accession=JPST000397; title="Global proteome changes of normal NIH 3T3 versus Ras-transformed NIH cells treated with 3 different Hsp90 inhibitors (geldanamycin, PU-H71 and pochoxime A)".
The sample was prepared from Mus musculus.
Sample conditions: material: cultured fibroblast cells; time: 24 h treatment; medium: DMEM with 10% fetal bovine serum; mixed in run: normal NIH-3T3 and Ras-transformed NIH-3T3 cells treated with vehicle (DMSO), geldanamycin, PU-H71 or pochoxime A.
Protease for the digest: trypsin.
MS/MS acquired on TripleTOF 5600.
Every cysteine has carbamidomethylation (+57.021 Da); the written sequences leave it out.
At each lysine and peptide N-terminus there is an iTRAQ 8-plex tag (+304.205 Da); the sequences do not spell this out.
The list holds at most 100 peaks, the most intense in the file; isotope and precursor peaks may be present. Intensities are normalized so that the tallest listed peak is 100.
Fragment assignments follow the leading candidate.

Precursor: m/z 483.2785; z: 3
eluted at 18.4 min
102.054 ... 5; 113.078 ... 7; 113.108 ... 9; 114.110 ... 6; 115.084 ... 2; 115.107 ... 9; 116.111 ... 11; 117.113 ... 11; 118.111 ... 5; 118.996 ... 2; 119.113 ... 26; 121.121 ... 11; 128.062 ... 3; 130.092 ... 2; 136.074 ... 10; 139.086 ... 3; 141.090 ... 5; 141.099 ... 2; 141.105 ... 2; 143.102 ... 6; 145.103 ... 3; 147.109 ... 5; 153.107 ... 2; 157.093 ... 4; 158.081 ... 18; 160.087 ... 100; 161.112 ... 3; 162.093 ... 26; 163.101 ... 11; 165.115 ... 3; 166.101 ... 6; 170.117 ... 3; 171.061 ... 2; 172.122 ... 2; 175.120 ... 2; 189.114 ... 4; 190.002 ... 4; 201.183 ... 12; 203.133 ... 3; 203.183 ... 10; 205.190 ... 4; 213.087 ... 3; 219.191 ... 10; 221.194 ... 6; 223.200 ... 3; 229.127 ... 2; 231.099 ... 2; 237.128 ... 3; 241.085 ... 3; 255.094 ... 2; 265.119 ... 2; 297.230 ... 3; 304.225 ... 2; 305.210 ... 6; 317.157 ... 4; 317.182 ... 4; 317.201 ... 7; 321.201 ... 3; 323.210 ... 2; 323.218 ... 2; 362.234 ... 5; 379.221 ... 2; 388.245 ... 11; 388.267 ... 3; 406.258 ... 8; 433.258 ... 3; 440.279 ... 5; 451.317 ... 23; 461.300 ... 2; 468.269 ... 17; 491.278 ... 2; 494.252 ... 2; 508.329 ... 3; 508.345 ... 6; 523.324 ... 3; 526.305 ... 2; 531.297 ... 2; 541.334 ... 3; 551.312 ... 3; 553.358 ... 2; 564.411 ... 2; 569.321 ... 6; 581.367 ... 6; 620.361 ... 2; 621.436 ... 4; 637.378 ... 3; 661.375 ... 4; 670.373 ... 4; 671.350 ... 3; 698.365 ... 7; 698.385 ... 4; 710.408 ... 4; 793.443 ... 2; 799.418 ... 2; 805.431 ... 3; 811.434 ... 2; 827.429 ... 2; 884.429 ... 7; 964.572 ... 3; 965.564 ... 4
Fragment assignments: 102.054 immonium E, 113.108 reporter, 114.110 reporter, 115.107 reporter, 116.111 reporter, 117.113 reporter, 118.111 reporter, 119.113 reporter, 121.121 reporter, 136.074 immonium Y, 305.210 whole tag, 406.258 b1, 451.317 y1, 541.334 a2, 551.312 b2-H2O, 569.321 b2, 670.373 a3, 698.365 b3, 884.429 b5
Shortlist:
- TYEEGLK (confidence 90%)
Elemental formula: C51[13C]14H106N14[15N]2O20; Calculated mass: 1446.8180 Da; Intensity explained: 28%; Backbone bonds with an ion: 5 of 6; Neutral mass: 1446.814 Da; Stretches of unproven order: E4-G5